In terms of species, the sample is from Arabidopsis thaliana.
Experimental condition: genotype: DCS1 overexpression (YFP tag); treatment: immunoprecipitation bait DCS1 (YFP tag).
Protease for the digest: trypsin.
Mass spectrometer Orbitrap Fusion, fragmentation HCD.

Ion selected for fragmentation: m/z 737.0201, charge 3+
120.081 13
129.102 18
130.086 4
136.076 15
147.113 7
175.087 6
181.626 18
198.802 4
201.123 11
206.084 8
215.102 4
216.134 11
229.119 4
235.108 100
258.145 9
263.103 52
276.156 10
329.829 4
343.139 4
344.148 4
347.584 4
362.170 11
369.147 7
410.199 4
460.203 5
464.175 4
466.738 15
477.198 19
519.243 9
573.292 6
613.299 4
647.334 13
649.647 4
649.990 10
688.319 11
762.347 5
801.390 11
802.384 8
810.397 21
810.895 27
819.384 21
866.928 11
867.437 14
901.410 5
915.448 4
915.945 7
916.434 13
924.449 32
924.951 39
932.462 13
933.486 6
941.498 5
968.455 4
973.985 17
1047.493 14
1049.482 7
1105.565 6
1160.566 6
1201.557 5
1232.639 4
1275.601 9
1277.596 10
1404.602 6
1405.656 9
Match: DFVDISKEDLDLGDKNEEK
P(correct): 0.99
Modified residues: none
Order not shown by the fragments: D1-F2, S6-E8, G13-D14, N16-E17
What each peak is: 147.113 y1, 276.156 y2, 519.243 y4, 647.334 y5, 819.384 y7, 410.199 y7++, 932.462 y8, 466.738 y8++, 1047.493 y9, 1160.566 y10, 1275.601 y11, 810.397 y14++, 866.928 y15++, 924.449 y16++, 973.985 y17++, 263.103 b2, 362.170 b3, 477.198 b4, 1049.482 b9, 1277.596 b11, 129.102 y1-H2O, 130.086 y1-NH3, 258.145 y2-H2O, 915.448 y8-NH3, 801.390 y14-H2O++, 915.945 y16-NH3++, 916.434 b8-H2O, 235.108 a2, 201.123 IS internal, 215.102 VD internal, 216.134 SK internal, 229.119 DI internal, 344.148 DLD internal, 460.203 SKED internal, 120.081 immonium F, 810.895 y14++ M+1, 867.437 y15++ M+1, 924.951 y16++ M+1